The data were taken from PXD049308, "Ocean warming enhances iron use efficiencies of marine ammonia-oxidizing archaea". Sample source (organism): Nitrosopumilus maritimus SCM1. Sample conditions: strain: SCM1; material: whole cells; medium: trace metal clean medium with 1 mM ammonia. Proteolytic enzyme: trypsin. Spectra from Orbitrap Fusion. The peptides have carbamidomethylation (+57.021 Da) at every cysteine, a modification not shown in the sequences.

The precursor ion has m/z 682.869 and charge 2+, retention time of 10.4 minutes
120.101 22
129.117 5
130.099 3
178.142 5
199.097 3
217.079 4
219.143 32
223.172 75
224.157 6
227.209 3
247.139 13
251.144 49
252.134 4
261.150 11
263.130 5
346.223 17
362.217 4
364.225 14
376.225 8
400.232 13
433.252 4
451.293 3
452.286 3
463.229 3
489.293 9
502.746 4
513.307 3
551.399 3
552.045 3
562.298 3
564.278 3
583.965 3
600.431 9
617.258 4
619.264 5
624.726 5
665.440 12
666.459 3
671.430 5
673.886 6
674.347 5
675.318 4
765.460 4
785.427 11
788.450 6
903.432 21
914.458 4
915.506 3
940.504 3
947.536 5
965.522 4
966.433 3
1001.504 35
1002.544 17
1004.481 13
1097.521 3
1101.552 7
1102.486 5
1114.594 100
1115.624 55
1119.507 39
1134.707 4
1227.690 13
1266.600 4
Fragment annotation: immonium R 129.117 | internal SE 217.079 | b2 251.144 | b3-H2O 346.223 | b3 364.225 | y4 400.232 | b4-H2O 433.252 | y5 513.307 | b5-H2O 562.298 | p-H2O(2+) 673.886 | p-NH3(2+) 674.347 | y8 785.427 | y9 914.458 | b9 965.522 | y10 1001.504 | y11-NH3 1097.521 | y11 1114.594 | b11-H2O 1115.624 | y12 1227.690
Putative IDs:
  HIISENASIPAGR [almost certain]
Modifications: none
Monoisotopic mass: 1363.7208 Da
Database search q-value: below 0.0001
Source protein: Transcriptional regulator protein-like protein (Nmar_1338, A9A2J5)
Species: Nitrosopumilus maritimus
Observed mass: 1363.723 Da
Residues the ladder does not order: N6-S8, P10-R13